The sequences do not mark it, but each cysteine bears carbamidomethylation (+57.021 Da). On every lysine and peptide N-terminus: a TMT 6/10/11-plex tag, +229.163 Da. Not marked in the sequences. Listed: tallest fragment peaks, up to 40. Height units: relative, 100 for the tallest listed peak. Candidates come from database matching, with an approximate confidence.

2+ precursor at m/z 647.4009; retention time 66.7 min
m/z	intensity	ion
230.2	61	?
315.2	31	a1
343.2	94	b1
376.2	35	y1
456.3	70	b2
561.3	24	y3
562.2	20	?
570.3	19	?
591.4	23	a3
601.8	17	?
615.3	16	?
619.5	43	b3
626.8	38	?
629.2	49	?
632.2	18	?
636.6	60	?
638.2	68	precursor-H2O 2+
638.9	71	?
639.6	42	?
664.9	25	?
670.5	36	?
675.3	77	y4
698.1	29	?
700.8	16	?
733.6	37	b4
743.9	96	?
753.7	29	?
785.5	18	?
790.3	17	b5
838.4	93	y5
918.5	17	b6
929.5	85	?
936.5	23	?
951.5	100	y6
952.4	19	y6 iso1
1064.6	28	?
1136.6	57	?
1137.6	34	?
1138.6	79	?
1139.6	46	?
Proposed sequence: LLYNGQK (0.99)
PTMs: only the fixed ones
Chemical formula: C54[13C]8H102N12[15N]2O15
Monoisotopic mass: 1292.7858 Da
Mass error: +1.1 ppm
Intensity explained: 42%
Cleavages seen: 6 of 6
Neutral mass: 1292.787 Da
Specificity: one end was not made by the enzyme

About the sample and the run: Sample source (organism): Homo sapiens. The protein sample was treated with trypsin for digestion. The instrument in this experiment was Orbitrap Fusion; ions were fragmented by CID. Fragment masses are of low resolution, good to about 0.5 m/z.